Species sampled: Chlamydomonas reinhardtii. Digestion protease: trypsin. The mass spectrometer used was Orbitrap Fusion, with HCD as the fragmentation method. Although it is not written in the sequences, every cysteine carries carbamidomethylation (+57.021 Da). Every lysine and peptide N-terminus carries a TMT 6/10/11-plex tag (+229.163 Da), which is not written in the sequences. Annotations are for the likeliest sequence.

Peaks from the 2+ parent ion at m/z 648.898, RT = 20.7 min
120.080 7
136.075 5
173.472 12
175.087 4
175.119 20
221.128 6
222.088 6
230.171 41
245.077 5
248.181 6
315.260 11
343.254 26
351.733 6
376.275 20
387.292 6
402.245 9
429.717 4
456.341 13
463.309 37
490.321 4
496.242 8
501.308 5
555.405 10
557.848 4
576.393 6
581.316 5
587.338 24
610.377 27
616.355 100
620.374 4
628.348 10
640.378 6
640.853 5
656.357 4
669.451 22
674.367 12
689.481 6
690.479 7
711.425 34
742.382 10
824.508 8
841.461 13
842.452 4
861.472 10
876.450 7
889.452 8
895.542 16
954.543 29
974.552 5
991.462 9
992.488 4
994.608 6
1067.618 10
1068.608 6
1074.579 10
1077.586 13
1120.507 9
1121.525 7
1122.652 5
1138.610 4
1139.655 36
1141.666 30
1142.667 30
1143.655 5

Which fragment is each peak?
175.12: y1 | 230.17: tag ion | 315.26: a1 | 343.25: b1 | 402.25: y3 | 456.34: b2 | 555.41: b3 | 628.35: y5 | 640.38: p-NH3²⁺ | 669.45: b4 | 742.38: y6 | 841.46: y7 | 895.54: b6 | 954.54: y8 | 994.61: b7 | 1122.65: b8

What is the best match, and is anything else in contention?
LLVNPEVQR (confidence 99%)

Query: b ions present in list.
b1, b2, b3, b4, b6, b7 and b8.

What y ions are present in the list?
y1, y3, y5, y6, y7 and y8.

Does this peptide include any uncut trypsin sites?
None.

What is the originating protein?
Peptidase M43 pregnancy-associated plasma-A domain-containing protein (CHLRE_12g529250v5, A0A2K3D4N9), residues 162 to 170.